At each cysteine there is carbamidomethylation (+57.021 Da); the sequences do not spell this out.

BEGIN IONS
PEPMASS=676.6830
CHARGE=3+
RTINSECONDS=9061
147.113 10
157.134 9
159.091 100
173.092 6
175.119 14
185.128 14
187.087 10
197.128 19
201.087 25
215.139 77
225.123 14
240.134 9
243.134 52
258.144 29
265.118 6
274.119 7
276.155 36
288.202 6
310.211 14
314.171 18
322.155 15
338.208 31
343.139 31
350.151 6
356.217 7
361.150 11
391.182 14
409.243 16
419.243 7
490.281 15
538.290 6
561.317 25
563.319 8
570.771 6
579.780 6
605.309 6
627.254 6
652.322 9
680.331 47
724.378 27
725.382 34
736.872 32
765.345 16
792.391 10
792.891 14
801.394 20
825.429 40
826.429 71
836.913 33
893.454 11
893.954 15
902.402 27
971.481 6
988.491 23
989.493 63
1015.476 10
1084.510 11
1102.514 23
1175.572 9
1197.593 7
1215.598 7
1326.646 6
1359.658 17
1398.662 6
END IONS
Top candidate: ELIAEIGSLSLHCTIDEK
Posterior probability: 99%
Monoisotopic mass: 2027.0245 Da
Precursor error: +1.3 ppm
Protein match: Integrator complex subunit 8 (INTS8, Q75QN2)
Taxon: Homo sapiens
Measured neutral mass: 2027.027 Da
Order not shown by the fragments: E1-L2, G7-S8, T14-I15
Peak assignments:
m/z 147.113: y1
m/z 276.155: y2
m/z 391.182: y3
m/z 605.309: y5
m/z 765.345: y6
m/z 902.402: y7
m/z 1015.476: y8
m/z 1102.514: y9
m/z 1215.598: y10
m/z 1359.658: y12
m/z 680.331: y12^2
m/z 736.872: y13^2
m/z 801.394: y14^2
m/z 836.913: y15^2
m/z 893.454: y16^2
m/z 243.134: b2
m/z 356.217: b3
m/z 258.144: y2-H2O
m/z 187.087: y3-H2O^2
m/z 1084.510: y9-H2O
m/z 1197.593: y10-H2O
m/z 792.391: y14-H2O^2
m/z 225.123: b2-H2O
m/z 338.208: b3-H2O
m/z 409.243: b4-H2O
m/z 538.290: b5-H2O
m/z 215.139: a2
m/z 157.134: internal-IA-CO
m/z 173.092: internal-AE-CO
m/z 185.128: internal-IA
m/z 201.087: internal-AE
m/z 314.171: internal-IAE
m/z 792.891: y14-H2O^2 13C
m/z 893.954: y16^2 13C

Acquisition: Origin (species): Homo sapiens. Recorded for this sample: strain: LoVo. Peptides were generated by digestion with trypsin. MS2 fragmentation method: HCD.